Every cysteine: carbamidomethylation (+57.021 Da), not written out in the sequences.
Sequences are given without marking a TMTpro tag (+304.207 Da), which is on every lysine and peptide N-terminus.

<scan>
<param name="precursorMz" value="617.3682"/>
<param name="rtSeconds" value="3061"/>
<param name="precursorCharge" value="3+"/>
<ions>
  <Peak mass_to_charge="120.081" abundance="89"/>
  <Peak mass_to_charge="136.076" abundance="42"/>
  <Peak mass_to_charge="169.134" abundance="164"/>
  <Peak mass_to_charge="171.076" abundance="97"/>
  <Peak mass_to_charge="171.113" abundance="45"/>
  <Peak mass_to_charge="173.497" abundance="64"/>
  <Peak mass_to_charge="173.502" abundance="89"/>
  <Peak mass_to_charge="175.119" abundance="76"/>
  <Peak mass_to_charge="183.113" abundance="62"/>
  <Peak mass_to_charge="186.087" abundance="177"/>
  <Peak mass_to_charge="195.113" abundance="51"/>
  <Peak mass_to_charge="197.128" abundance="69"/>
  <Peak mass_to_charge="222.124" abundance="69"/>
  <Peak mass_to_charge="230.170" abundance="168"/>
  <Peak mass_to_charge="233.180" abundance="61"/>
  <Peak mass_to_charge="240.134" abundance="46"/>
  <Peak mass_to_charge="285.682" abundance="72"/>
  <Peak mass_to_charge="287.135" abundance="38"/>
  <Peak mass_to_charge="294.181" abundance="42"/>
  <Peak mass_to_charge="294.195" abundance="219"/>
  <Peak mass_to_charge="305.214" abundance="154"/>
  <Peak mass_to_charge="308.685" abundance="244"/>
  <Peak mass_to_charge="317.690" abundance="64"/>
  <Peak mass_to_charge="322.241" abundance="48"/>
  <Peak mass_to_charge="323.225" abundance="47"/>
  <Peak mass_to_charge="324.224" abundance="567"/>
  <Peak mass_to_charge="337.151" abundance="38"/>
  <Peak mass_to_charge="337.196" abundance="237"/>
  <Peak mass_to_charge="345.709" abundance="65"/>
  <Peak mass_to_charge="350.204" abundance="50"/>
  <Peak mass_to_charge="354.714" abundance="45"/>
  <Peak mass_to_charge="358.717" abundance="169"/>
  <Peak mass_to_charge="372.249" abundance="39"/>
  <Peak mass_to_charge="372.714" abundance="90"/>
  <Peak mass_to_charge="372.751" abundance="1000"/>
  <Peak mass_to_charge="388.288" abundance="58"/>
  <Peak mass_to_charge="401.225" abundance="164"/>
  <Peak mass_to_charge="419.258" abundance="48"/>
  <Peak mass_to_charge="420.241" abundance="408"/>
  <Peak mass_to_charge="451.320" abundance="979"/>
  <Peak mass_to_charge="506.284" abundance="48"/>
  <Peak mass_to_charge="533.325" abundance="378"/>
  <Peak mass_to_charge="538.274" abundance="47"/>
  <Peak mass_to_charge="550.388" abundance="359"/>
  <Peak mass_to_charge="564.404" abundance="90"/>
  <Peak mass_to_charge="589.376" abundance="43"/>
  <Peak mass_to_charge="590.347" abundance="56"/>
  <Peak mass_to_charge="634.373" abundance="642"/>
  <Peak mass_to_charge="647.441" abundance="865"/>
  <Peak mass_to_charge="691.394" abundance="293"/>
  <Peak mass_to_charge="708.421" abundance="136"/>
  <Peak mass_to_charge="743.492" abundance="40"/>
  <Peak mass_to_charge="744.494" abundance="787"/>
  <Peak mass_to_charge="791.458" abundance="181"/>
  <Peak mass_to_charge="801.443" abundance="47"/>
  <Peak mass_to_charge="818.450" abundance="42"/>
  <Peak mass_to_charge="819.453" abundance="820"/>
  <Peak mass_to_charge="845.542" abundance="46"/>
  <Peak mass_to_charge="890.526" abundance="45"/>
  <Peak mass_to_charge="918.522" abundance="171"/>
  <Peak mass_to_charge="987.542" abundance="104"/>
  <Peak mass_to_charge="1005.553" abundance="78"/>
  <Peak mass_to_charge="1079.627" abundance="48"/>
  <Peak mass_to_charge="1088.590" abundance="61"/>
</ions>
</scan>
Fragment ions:
mz,ion
372.751,y4²⁺
451.320,y1
647.441,y3
819.453,b5
744.494,y4
634.373,b3
324.224,y3²⁺
420.241,b1
533.325,b2
550.388,y2
691.394,b4
791.458,a5
186.087,int. GQ
918.522,b6
169.134,int. PV-CO
305.214,cleaved tag
987.542,b7-H2O
1005.553,b7
197.128,int. PV
1088.590,b8-H2O
195.113,int. PP
801.443,b5-H2O
845.542,y5
890.526,a6
294.181,int. PPV
287.135,int. TGQ
Candidate: DLTGQVSTPPVK
Chance of being right: 99%
Alternative assignments: -
Mods: only the fixed ones
Molecular formula: C70[13C]14H142N16[15N]4O25
Calculated mass: 1849.0806 Da
Precursor error: +1.2 ppm
Share of listed intensity explained: 73%
Cleavages seen: 11 of 11
Source protein: Microtubule-associated protein 1B (Map1b, P15205)
Protein's organism: Rattus norvegicus
Observed mass: 1849.083 Da

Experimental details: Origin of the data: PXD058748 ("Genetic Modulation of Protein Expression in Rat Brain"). The sample analysed here came from Rattus norvegicus. Recorded for this sample: material: whole brain. Protease used: trypsin. Instrument used: Orbitrap Fusion. Fragmentation used: HCD.